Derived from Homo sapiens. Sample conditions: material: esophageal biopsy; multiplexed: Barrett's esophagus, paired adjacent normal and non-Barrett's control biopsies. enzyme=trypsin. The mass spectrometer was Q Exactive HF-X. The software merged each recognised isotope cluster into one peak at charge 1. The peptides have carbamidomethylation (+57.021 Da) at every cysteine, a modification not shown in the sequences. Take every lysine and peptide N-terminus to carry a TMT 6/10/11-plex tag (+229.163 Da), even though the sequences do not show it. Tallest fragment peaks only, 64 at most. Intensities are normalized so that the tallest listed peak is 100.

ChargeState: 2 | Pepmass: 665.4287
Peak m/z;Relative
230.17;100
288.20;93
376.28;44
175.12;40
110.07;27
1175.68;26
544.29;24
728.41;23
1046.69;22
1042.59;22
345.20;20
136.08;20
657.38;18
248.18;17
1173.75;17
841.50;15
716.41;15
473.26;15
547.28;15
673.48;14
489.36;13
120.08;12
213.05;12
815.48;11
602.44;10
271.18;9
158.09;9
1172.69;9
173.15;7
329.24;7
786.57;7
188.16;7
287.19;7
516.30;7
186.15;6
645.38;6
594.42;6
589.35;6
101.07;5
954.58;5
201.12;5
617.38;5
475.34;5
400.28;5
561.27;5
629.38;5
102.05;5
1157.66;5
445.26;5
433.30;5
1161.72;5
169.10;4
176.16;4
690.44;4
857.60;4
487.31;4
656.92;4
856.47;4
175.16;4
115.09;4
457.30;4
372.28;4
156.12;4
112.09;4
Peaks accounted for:
tag ion: 230.17
y1: 376.28
b3: 544.29
b5: 728.41
b1: 345.20
b4: 657.38
b6: 841.50
b2: 473.26
y4: 673.48
y2: 489.36
y3: 602.44
y5: 786.57
a3: 516.30
imm(Q): 101.07
b7: 954.58
a4: 629.38
a2: 445.26
y6: 857.60
p-NH3^2: 656.92
Potential peptides:
#1 DQAIALLK, almost certain
Matched intensity: 40% | Backbone bonds with an ion: 7 of 7 | From protein: Tensin-2 (TNS2, Q63HR2) | Protein positions: 1148-1155 | Precursor neutral mass: 1328.843 Da